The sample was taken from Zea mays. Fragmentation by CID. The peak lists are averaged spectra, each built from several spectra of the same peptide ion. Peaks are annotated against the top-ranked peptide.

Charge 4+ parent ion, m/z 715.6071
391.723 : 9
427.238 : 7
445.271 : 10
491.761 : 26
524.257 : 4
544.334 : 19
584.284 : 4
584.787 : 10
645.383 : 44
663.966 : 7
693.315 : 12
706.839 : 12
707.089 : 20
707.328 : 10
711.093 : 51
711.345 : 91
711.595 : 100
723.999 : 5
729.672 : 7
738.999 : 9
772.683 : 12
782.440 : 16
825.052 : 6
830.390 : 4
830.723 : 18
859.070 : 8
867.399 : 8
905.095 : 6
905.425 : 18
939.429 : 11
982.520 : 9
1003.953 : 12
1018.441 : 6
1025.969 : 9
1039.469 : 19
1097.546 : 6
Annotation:
  445.271 y4
  544.334 y5
  645.383 y6
  782.440 y7
  391.723 y7++
  427.238 y8++
  982.520 y9
  491.761 y9++
  1097.546 y10
  584.284 b9++
  939.429 b15++
  1003.953 b16++
  1039.469 b17++
  693.315 b17+++
  738.999 b18+++
  772.683 b19+++
  867.399 b22+++
  905.095 b23+++
  711.093 prec-H2O++++
  711.345 prec-NH3++++
  711.595 prec-NH3++++ 13C
  905.425 b23+++ 13C
Top candidate: QNHTYRPNRPLC(cam)PQDEAHTVGQLK
Estimated probability: 90%
Modified residues: carbamidomethylation on C12; Chemical formula: C121H191N41O38S; Calculated monoisotopic mass: 2858.3994 Da; Intensity explained: 80%; Residues whose order the peaks leave open: Q1-R9, P10-Q14, G21-Q22